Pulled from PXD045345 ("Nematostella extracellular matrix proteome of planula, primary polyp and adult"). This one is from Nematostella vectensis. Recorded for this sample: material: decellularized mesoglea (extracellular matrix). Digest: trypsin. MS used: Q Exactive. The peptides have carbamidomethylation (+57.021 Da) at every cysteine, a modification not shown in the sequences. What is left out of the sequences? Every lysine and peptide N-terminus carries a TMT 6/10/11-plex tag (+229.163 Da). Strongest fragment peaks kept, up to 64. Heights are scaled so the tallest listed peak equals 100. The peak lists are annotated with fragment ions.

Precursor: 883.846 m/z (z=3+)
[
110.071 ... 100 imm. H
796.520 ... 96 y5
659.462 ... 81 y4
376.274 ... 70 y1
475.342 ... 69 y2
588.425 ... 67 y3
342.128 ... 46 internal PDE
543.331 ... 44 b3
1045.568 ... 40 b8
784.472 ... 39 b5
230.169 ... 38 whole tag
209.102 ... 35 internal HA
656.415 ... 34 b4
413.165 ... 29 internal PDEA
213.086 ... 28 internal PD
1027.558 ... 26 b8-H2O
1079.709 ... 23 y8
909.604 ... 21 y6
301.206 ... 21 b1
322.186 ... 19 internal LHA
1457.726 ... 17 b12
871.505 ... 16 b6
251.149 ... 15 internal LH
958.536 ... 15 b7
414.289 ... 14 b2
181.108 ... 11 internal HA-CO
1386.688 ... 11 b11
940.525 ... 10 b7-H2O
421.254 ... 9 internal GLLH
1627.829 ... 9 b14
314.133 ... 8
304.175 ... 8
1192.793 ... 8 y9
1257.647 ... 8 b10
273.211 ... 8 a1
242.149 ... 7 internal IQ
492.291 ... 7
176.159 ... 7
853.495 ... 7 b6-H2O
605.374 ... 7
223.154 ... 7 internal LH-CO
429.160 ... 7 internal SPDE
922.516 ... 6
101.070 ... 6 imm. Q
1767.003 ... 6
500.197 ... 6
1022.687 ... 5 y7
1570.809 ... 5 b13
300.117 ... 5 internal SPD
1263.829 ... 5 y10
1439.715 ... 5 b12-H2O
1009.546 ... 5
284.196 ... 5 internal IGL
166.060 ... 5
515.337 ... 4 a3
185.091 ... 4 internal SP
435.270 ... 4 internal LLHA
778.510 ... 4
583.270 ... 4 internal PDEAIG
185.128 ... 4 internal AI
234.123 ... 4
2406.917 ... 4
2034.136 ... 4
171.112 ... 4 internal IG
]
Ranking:
* ALEIQSSSPDEAIGLLHAIVK, high
Chemical formula: C113[13C]8H203N27[15N]2O36
Explained intensity: 94%
Protein: PCI domain-containing protein (NEMVEDRAFT_v1g219029, A7SXG5)
Protein's organism: Nematostella vectensis